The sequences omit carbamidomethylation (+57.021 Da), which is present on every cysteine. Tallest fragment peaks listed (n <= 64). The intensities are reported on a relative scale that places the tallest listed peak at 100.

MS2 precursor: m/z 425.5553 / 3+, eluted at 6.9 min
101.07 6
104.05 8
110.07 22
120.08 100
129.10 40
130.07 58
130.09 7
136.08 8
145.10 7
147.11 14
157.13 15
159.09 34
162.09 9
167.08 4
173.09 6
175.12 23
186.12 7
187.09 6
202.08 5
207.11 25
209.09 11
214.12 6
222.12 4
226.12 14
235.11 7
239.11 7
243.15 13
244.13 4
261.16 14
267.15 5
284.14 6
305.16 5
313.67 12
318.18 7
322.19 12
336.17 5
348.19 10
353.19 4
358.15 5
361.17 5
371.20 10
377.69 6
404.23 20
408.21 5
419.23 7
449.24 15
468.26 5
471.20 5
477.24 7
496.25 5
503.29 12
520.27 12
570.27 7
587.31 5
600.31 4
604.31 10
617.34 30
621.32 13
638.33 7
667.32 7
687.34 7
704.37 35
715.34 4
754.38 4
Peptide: NKQPWTATSNK - 99%
Modified residues: none | Chemical formula: C55H87N17O18 | Theoretical neutral mass: 1273.6415 Da | Error: +2.0 ppm | Share of listed intensity explained: 28% | Bonds covered: 9 of 10 | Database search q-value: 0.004 | Protein match: FAS1 domain-containing protein (CHLRE_09g394200v5, A0A2K3DDA0) | Precursor neutral mass: 1273.644 Da | Order not fixed by the main ion series: N1-K2
Peak assignments: 147.11 is y1+, 261.16 is y2+, 348.19 is y3+, 449.24 is y4+, 520.27 is y5+, 621.32 is y6+, 243.15 is b2+, 371.20 is b3+, 468.26 is b4+, 129.10 is y1-H2O+, 130.09 is y1-NH3+, 244.13 is y2-NH3+, 226.12 is b2-NH3+, 353.19 is b3-H2O+, 361.17 is int TATS, 101.07 is immonium Q, 159.09 is immonium W

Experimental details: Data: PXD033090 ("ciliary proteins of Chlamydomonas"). Sample origin: Chlamydomonas reinhardtii. Conditions of this sample: strain: 21gr (CC-1690, mt+); genotype: wild type; material: cilia. Proteins were digested with trypsin. Instrument: Q Exactive HF (fragmentation by HCD).